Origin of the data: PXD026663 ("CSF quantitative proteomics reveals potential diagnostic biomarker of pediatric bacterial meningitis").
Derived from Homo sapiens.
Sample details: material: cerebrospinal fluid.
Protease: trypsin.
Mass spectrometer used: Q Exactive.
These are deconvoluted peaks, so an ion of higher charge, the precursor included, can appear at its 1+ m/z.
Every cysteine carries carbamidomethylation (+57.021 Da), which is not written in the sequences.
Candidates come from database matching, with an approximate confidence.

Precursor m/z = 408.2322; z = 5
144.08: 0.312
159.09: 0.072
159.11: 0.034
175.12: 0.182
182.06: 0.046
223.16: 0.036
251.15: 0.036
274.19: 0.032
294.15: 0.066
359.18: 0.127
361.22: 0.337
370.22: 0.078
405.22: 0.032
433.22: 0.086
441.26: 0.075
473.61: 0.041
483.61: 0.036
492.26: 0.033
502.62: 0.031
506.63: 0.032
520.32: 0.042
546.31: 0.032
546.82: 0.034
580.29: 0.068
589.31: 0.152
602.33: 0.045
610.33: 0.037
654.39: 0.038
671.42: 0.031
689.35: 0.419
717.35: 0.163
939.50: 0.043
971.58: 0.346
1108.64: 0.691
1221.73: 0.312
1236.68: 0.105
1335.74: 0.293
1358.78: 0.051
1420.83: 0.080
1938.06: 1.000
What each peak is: y1 at 175.12; y2 at 274.19; y3 at 361.22; y4 at 492.26; y5 at 589.31; y8 at 971.58; y9 at 1108.64; y9 3+ at 370.22; y10 at 1221.73; y11 at 1358.78; y12 3+ at 502.62; y15 at 1938.06; b10 at 1335.74; b11 3+ at 483.61; y9-NH3 2+ at 546.31; internal HL-CO at 223.16; internal HL at 251.15; internal FRE at 433.22; internal FREF at 580.29
Putative peptide: VFREFHLHLRLPMSVR (prob. 99%)
Molecular formula: C94H149N29O20S
Calculated mass: 2036.1254 Da
Share of listed intensity explained: 67%
Cleavages seen: 12 of 15